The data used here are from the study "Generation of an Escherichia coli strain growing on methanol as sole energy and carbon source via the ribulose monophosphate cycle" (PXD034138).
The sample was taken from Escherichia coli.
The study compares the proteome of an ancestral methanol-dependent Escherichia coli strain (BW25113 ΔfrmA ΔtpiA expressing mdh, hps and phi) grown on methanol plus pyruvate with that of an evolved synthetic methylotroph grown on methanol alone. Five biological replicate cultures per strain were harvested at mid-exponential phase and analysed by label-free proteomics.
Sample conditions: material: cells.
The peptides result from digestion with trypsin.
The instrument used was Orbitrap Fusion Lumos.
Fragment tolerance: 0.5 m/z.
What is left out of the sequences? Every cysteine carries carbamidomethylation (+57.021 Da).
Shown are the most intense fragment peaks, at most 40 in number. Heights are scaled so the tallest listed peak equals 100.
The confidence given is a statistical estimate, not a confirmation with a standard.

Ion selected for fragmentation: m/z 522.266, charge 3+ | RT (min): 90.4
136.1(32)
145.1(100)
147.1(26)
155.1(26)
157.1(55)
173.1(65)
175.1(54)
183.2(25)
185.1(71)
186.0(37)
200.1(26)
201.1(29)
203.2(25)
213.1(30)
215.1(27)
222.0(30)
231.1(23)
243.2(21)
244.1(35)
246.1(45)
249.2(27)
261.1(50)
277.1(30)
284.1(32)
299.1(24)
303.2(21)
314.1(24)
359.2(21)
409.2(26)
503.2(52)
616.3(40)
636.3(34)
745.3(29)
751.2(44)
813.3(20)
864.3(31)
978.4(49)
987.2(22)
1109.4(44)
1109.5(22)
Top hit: TAALVMNIDDMSKR (very high)
Modifications: none | Monoisotopic mass: 1563.7749 Da | Explained intensity: 43% | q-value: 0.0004 | Taxon: Escherichia coli | Order taken from the database: T1-A2, L4-V5, M11-S12
Assignments:
136.1(32) (unassigned)
145.1(100) (a2)
147.1(26) (unassigned)
155.1(26) (b2-H2O)
157.1(55) (y1-H2O)
173.1(65) (b2)
175.1(54) (y1)
183.2(25) (unassigned)
185.1(71) (unassigned)
186.0(37) (unassigned)
200.1(26) (unassigned)
201.1(29) (unassigned)
203.2(25) (unassigned)
213.1(30) (unassigned)
215.1(27) (unassigned)
222.0(30) (unassigned)
231.1(23) (unassigned)
243.2(21) (unassigned)
244.1(35) (b3)
246.1(45) (unassigned)
249.2(27) (unassigned)
261.1(50) (y4(2+))
277.1(30) (unassigned)
284.1(32) (unassigned)
299.1(24) (unassigned)
303.2(21) (y2)
314.1(24) (unassigned)
359.2(21) (unassigned)
409.2(26) (unassigned)
503.2(52) (unassigned)
616.3(40) (unassigned)
636.3(34) (y5)
745.3(29) (unassigned)
751.2(44) (y6)
813.3(20) (unassigned)
864.3(31) (y7)
978.4(49) (y8)
987.2(22) (unassigned)
1109.4(44) (y9)
1109.5(22) (unassigned)